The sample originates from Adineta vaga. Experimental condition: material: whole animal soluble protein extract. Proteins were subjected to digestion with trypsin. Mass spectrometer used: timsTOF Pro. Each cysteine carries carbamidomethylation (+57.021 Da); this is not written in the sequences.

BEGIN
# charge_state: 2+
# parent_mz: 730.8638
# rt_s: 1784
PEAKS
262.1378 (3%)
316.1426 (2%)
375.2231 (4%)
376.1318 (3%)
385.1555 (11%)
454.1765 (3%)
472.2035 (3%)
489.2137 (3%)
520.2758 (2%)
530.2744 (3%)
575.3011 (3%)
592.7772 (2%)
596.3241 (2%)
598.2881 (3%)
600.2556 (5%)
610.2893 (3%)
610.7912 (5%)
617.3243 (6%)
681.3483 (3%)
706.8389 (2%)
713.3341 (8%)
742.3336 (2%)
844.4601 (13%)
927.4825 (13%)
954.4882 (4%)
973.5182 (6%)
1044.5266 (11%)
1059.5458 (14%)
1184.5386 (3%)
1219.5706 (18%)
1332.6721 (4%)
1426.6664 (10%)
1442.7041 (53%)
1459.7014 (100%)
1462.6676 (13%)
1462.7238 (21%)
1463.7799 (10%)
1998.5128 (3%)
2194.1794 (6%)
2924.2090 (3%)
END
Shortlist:
1. QICSQLNNQLDK (confidence 0.99)
Formula: C59H101N19O22S; Monoisotopic mass: 1459.7089 Da; Error: +2.8 ppm; Bond coverage: 8 of 11; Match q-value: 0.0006; Observed mass: 1459.713 Da; Order taken from the database: L6-N7, N8-Q9, D11-K12
Annotated peaks:
1219.57,y10
1059.55,y9
844.46,y7
385.16,b3-NH3
713.33,b6-NH3
617.32,y5
610.79,y10++ M+1
1332.67,y11
375.22,y3
954.49,y8-H2O
489.21,b4
610.29,y10++
530.27,y9++
262.14,y2